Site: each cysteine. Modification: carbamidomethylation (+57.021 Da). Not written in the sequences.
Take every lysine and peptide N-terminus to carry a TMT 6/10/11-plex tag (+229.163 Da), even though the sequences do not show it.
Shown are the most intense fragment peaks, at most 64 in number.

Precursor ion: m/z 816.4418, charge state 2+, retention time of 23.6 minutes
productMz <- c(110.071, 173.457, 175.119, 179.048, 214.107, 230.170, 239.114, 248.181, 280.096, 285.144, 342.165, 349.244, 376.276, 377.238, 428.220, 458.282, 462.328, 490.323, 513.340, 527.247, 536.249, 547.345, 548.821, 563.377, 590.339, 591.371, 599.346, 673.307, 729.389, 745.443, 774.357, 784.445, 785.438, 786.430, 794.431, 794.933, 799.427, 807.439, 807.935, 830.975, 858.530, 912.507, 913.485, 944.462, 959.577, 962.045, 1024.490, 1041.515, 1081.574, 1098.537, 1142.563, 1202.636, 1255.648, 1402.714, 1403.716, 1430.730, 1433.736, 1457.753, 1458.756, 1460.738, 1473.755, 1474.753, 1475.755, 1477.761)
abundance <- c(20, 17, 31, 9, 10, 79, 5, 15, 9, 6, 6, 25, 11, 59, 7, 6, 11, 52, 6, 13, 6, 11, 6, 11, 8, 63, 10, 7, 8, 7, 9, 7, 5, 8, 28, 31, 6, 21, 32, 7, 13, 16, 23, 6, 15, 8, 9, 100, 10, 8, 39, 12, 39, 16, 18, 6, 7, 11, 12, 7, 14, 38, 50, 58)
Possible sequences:
- FLTPGLTHTMER (secure)
Modifications: only the fixed ones; Chemical formula: C70[13C]4H119N18[15N]O20S; Explained intensity: 57%; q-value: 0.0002; Source protein: Sperm microtubule inner protein 6 (SPMIP6, Q8NCR6); Residues: 42-53
Fragment annotation:
y9: 1041.52
cleaved tag: 230.17
b3: 591.37
b1: 377.24
b2: 490.32
y11: 1255.65
y10: 1142.56
precursor-NH3++: 807.94
y1: 175.12
a1: 349.24
precursor-H2O++: 807.44
imm. H: 110.07
b7: 959.58
b6: 858.53
a3: 563.38
a2: 462.33
b9++: 599.35
y9-NH3: 1024.49
y6: 774.36
b9-H2O++: 590.34
b11++: 729.39
y5: 673.31
b5: 745.44
y8: 944.46
y4: 536.25
b8++: 548.82
int(TH): 239.11

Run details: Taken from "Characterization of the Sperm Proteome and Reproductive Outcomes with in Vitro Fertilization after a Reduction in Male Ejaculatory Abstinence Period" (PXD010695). Organism of origin: Homo sapiens. Experimental condition: material: sperm from semen; clinical group: normal. Protein digestion was performed with trypsin. Tandem mass spectra were obtained on Orbitrap Fusion by means of HCD fragmentation.